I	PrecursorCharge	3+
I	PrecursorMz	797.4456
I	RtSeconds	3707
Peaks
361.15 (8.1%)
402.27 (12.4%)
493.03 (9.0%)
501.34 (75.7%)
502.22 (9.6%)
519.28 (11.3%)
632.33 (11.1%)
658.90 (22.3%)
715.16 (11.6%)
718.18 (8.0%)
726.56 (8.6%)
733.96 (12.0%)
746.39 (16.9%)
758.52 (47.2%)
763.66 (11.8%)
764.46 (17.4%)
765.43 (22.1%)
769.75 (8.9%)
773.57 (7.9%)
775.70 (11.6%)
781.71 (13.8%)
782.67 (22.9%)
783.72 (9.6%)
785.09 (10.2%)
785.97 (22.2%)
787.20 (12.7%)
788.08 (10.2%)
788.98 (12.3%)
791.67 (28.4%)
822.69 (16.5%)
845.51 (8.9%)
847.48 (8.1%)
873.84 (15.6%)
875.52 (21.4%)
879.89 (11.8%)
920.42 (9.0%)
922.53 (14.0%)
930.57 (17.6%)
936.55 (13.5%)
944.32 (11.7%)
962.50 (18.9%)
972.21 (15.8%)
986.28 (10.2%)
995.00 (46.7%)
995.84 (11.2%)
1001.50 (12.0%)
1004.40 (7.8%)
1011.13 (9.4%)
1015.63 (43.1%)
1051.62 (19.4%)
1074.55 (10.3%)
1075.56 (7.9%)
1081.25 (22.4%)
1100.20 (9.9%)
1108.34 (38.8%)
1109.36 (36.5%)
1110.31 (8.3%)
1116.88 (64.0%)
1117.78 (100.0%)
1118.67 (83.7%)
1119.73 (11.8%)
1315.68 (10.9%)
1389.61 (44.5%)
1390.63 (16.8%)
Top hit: [TMT6plex]-MSALNESLAQDK[TMT6plex]LELNR
Certainty: near certain
Chemical formula: C96[13C]8H178N26[15N]2O33S | Precursor error: +4.5 ppm | Explained intensity: 50% | Cleavages seen: 15 of 16 | Species: Mus musculus | Observed mass: 2389.315 Da
Peak labels: 501.34 -> y6^2 or b3-H2O; 1116.88 -> y7; 758.52 -> y11^2; 995.00 -> b14^2; 1389.61 -> b11; 1015.63 -> y16^2; 1108.34 -> b16^2; 791.67 -> precursor-H2O^3; 875.52 -> b6; 1051.62 -> b15^2; 962.50 -> b7; 930.57 -> b13^2; 746.39 -> b5; 1390.63 -> b11 13C; 972.21 -> y15^2; 873.84 -> b12^2; 936.55 -> y14^2; 402.27 -> y3; 1001.50 -> y6; 879.89 -> y13^2; 715.16 -> y10^2; 519.28 -> b3; 632.33 -> b4; 1315.68 -> y9; 986.28 -> b14-H2O^2; 847.48 -> a6; 361.15 -> b1

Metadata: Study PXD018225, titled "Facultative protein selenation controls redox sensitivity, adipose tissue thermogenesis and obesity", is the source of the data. Origin (species): Mus musculus. The digesting enzyme was trypsin. Instrument used: LTQ Orbitrap Velos. Fragmentation used: CID. Fragment m/z values are accurate only to about 0.5.